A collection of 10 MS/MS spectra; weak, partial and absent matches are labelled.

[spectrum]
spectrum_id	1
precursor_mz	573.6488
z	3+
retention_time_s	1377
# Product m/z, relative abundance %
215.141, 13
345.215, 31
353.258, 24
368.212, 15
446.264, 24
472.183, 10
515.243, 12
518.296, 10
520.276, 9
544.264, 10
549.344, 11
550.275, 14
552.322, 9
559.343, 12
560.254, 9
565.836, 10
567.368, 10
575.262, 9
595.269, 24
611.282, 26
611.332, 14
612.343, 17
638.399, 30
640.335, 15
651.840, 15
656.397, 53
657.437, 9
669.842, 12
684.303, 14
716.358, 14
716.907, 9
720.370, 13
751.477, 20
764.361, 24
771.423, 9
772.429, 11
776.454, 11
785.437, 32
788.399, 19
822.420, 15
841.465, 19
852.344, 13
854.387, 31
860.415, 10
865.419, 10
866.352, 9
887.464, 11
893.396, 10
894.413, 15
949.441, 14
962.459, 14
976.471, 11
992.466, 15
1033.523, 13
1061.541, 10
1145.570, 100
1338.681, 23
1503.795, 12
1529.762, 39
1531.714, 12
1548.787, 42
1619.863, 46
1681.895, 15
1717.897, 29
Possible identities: {"VVS(-h2o)ISSEHLEPITPTK": 0.80, "none of these": 0.20}
Peak labels: y3 345.215 | y4 446.264 | y9 2+ 518.296 | y5 559.343 | y6-H2O 638.399 | y6 656.397 | y12 2+ 669.842 | y7 785.437 | y12 1338.681 | y15 1619.863

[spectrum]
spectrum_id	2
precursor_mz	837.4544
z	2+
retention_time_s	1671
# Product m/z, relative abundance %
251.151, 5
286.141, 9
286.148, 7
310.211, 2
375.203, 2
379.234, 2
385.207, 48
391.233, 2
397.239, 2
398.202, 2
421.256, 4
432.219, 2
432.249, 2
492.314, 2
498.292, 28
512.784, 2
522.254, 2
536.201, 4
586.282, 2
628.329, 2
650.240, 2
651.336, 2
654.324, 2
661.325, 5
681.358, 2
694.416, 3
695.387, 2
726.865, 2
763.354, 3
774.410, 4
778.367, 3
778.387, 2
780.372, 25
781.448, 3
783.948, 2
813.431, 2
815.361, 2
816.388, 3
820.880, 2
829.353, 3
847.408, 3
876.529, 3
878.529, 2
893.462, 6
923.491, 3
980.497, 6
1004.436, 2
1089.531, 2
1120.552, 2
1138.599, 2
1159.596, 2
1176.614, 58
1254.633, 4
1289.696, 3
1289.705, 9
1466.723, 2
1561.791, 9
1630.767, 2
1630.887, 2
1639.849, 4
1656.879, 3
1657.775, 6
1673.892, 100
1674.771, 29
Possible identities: {"(cam)-VEVLPVSLPGEHGQR": 0.35, "none of these": 0.65}
Peak labels: b2 286.141 | y2-NH3 286.148 | internal VLP 310.211 | b3 385.207 | b4 498.292 | b6 694.416 | y7-NH3 763.354 | y7 780.372 | b7 781.448 | b8-H2O 876.529 | y8 893.462 | y9 980.497 | y11-NH3 1159.596 | y11 1176.614 | y12 1289.696 | parent 1673.892

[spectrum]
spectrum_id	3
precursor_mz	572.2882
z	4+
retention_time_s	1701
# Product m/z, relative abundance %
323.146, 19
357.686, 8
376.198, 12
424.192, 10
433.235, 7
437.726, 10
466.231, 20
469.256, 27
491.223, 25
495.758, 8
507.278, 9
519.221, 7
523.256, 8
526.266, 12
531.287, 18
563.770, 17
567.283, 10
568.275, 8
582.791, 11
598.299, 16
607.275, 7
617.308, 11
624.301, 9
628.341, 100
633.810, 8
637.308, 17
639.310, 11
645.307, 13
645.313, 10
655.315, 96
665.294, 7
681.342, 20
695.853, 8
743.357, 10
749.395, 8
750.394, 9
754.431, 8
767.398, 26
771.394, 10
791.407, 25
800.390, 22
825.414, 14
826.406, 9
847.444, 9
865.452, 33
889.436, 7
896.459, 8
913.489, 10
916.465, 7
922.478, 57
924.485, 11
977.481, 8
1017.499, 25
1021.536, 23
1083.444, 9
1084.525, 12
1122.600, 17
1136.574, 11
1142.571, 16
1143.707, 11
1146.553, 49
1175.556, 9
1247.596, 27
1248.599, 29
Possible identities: {"GQHVPGS(-h2o)PFQFTVGPLGEGGAHK": 0.80, "none of these": 0.20}
Peak labels: b3 323.146 | y8-NH3 2+ 376.198 | y9 2+ 433.235 | y5 469.256 | b11 2+ 582.791 | y6 598.299 | b12-H2O 2+ 624.301 | y7-H2O 637.308 | b7 645.313 | y7 655.315 | y8-H2O 750.394 | y9-H2O 847.444 | y9 865.452 | b9 889.436 | y10 922.478 | b10 1017.499 | y11 1021.536 | y12 1122.600 | b11-H2O 1146.553 | b12-H2O 1247.596 | b12-NH3 1248.599

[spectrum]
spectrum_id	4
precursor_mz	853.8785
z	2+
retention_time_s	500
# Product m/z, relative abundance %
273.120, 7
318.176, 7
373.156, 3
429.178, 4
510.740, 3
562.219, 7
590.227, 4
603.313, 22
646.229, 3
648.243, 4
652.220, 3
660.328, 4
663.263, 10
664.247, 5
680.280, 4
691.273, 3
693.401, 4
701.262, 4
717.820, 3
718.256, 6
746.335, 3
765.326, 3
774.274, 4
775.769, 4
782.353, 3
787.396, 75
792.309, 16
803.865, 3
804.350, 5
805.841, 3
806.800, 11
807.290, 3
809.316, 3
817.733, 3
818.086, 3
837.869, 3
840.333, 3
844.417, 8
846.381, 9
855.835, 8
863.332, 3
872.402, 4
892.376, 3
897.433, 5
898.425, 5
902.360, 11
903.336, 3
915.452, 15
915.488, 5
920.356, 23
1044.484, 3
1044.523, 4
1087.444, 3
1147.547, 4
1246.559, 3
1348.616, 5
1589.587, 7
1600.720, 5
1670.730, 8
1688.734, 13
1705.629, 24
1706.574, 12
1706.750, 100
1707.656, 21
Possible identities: {"(cam)-SQSSDTEQPSPTSGGGK": 0.35, "none of these": 0.65}
Peak labels: b2 273.120 | y4 318.176 | b4-H2O 429.178 | b5 562.219 | y7 603.313 | b6-NH3 646.229 | b6 663.263 | y15 2+ 717.820 | y9 787.396 | b7 792.309 | y10-H2O 897.433 | y10-NH3 898.425 | b8-H2O 902.360 | b8-NH3 903.336 | y10 915.452 | b8 920.356 | y11 1044.484 | parent 1706.750

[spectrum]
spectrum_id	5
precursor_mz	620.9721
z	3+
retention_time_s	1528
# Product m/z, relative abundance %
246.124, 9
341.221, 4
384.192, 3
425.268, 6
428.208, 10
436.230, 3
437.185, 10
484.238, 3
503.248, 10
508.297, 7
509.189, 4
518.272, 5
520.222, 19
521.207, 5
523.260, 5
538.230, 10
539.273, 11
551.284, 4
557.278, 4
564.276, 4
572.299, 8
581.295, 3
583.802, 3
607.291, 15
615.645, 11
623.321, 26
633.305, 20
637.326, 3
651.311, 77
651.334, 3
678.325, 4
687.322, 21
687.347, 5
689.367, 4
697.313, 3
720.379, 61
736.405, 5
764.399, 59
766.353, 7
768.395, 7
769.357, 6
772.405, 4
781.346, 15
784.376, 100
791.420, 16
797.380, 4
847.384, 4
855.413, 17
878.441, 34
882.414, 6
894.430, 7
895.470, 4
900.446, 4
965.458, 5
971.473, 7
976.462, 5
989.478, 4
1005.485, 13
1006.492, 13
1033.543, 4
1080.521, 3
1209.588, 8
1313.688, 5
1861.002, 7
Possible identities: {"QYYT(-h2o)LLNQAPDM(ox)LHR": 0.85, "none of these": 0.15}
Mods: dehydration on T4 and oxidation on M12 | Monoisotopic mass: 1859.8989 Da | Precursor error: -2.4 ppm | Bonds covered: 9 of 14 | Taxon: Mus musculus
Peak labels: y3 425.268 | y7 2+ 428.208 | b3-H2O 437.185 | y4-CH4SO 508.297 | b4-H2O 520.222 | b4-NH3 521.207 | b4 538.230 | y4 572.299 | a5 623.321 | b5-H2O 633.305 | b5 651.311 | y5 687.322 | y6-CH4SO 720.379 | a6 736.405 | b6 764.399 | y6-H2O 766.353 | y6 784.376 | y7-CH4SO 791.420 | y7 855.413 | b7 878.441 | y8-H2O 965.458 | b8-NH3 989.478 | b8 1006.492

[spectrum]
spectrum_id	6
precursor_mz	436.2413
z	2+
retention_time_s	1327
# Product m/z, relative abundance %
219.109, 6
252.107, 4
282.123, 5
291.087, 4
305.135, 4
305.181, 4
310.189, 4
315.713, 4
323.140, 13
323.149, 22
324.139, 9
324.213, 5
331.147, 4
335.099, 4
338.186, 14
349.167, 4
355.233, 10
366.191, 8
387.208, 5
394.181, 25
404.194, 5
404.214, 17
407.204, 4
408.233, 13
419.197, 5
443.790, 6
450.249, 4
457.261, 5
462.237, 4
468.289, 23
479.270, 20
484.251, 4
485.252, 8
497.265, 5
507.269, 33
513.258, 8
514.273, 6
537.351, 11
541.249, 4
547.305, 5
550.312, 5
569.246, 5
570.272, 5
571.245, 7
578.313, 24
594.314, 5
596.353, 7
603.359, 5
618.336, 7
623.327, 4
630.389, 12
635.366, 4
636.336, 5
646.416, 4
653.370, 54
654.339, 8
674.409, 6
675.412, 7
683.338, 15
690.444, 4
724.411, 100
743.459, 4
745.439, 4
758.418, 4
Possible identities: {"FAGQHIAK": 0.99}
Mods: none | Monoisotopic mass: 870.4712 Da | Precursor error: -3.6 ppm | Bonds covered: 6 of 7 | Taxon: Mus musculus
Peak labels: b2 219.109 | internal GQH 323.149 | internal AGQH 394.181 | b4 404.194 | internal QHIA 450.249 | y4 468.289 | a5 513.258 | b5 541.249 | y5 596.353 | b6-H2O 636.336 | y6 653.370 | b6 654.339 | y7 724.411

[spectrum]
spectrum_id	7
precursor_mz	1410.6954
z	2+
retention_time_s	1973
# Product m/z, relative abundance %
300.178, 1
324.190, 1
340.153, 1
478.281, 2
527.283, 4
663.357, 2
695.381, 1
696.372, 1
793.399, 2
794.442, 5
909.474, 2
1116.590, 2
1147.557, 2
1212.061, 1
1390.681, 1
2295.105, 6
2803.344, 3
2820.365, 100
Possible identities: {"(cam)-LQVEPAVDTSGVQC(cam)YGPGIEGQGVFR": 0.35, "none of these": 0.65}
Peak labels: y4 478.281 | b4 527.283 | y6 663.357 | b6 695.381 | b7 794.442 | b8 909.474 | y11 1116.590 | y22 2+ 1147.557 | y23 2+ 1212.061

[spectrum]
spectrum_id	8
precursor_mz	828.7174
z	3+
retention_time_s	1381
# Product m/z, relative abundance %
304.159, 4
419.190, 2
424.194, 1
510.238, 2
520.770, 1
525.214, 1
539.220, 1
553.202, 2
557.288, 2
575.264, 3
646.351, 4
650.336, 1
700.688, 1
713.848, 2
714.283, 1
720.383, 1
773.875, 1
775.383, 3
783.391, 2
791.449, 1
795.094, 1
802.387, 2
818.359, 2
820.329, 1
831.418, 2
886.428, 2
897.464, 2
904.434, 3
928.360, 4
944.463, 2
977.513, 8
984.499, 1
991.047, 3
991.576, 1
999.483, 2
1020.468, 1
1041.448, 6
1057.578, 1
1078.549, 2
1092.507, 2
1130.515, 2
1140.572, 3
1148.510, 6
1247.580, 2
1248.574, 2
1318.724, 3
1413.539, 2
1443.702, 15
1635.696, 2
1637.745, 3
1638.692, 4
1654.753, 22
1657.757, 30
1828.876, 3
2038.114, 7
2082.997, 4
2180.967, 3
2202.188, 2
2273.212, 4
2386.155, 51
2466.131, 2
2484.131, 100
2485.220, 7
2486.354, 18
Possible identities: {"ARYPS(ph)GSEIPVVEDEEKVDER": 0.60, "ARYPSGS(ph)EIPVVEDEEKVDER": 0.35}
Same sequence; the site is what is uncertain.
Peak labels for the first candidate: y2 304.159 | y3 419.190 | y8 2+ 510.238 | b10-H3PO4 2+ 520.770 | b5-H3PO4 557.288 | y5 646.351 | y12-NH3 2+ 713.848 | y6 775.383 | y7-H2O 886.428 | y7 904.434 | b8 928.360 | b18-H3PO4 2+ 984.499 | b9 1041.448 | y9-H2O 1130.515 | y9 1148.510 | y10 1247.580 | y10 M+1 1248.574 | y12 1443.702 | b19-H3PO4 2082.997 | b19 2180.967 | parent 2484.131

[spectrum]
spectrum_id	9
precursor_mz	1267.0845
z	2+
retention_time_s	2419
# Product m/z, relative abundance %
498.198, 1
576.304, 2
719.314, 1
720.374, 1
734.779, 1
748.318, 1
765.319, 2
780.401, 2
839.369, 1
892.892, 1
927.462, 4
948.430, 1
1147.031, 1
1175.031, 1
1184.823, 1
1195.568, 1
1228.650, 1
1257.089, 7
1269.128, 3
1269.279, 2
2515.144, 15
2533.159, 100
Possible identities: {"QGGFTGSFGYGNTGFGAFGFGSSGIR": 0.60, "none of these": 0.40}
Peak labels: y6 576.304 | b8-NH3 765.319 | y8 780.401 | b9 839.369 | y9 927.462 | parent 2533.159

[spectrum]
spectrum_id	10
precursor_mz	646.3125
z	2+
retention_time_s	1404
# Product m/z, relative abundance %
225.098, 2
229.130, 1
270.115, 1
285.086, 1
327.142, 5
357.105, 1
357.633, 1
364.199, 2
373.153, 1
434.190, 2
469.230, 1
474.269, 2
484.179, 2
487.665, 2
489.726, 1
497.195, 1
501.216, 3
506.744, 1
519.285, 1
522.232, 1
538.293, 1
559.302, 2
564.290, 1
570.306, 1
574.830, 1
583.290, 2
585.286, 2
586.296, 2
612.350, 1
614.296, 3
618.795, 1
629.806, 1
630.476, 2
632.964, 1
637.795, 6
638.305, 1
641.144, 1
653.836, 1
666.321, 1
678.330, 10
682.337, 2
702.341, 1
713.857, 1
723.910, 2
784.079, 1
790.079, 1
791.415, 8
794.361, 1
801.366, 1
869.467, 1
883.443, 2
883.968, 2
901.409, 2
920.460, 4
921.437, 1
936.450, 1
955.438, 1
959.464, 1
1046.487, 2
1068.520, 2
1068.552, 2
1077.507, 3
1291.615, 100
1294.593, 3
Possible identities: {"QNFE(-h2o)IGNNFAR": 0.30, "none of these": 0.70}
Peak labels: b2-H2O 225.098 | y2-NH3 229.130 | b3-NH3 373.153 | b4-NH3 484.179 | b4 501.216 | b5 614.296 | parent-NH3 2+ 637.795 | y6 678.330 | y7 791.415 | b9 1046.487

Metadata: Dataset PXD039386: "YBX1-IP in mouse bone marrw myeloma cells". Species of origin: Mus musculus. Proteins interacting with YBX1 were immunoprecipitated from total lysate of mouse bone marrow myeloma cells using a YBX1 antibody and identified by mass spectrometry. Experimental condition: material: bone marrow myeloma cells; treatment: immunoprecipitation with anti-YBX1 antibody; extract: YBX1 immunoprecipitate, in-gel trypsin digest. Enzyme used for proteolysis: trypsin. Spectra were acquired by CID fragmentation; the instrument was Q Exactive HF.